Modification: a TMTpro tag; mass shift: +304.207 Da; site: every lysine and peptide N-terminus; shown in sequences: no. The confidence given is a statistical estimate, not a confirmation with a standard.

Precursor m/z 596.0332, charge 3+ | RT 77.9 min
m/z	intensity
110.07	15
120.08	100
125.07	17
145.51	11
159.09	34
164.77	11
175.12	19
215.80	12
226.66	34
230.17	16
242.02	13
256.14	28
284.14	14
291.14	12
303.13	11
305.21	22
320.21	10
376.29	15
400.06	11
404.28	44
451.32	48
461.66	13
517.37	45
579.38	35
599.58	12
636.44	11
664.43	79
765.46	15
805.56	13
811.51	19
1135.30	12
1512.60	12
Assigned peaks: y1 +K at 451.32; y2 +Q at 579.38; y3 +W at 765.46; b1 +V at 404.28; b2 +I at 517.37; b3 +F at 664.43; b4 +F at 811.51; a1 at 376.29; a3 at 636.44; int. PW-CO at 256.14; int. PW at 284.14; imm(F) at 120.08; imm(W) at 159.09; cleaved tag at 305.21
Peptide: VIFFLPWQK
Conf.: almost certain
PTMs: only the fixed ones | Calculated mass: 1785.0838 Da | Mass error: -3.4 ppm | Species: Homo sapiens | Order taken from the database: L5-P6

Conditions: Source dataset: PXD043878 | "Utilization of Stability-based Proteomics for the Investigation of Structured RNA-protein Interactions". The biological material was derived from Homo sapiens. Sample conditions: strain: LNCaP; material: nuclear lysate. The peptides come from proteins digested with trypsin. Note that the data were acquired on Orbitrap Exploris 480 with HCD fragmentation.